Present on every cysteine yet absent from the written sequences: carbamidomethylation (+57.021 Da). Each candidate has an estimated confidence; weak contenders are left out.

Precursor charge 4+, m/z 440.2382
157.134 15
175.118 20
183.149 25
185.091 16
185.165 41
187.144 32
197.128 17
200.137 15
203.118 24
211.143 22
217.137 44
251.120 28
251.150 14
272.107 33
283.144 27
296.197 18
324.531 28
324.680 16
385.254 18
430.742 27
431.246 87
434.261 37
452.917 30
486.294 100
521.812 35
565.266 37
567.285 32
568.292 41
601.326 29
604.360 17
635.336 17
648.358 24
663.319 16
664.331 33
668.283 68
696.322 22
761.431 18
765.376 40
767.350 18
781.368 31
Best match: GTMIPSEAPLLHHQVK (highly likely)
Calculated monoisotopic mass: 1756.9294 Da
Backbone bonds with an ion: 3 of 15
Observed mass: 1756.924 Da
Identified fragments: b3-H2O 272.107, y8³⁺ 324.531, y5²⁺ 324.680, y8²⁺ 486.294, y9²⁺ 521.812, y5 648.358

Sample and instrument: The sample under study is from Cricetulus griseus. Proteolytic enzyme: trypsin. Spectra from Orbitrap Eclipse, fragmentation method HCD.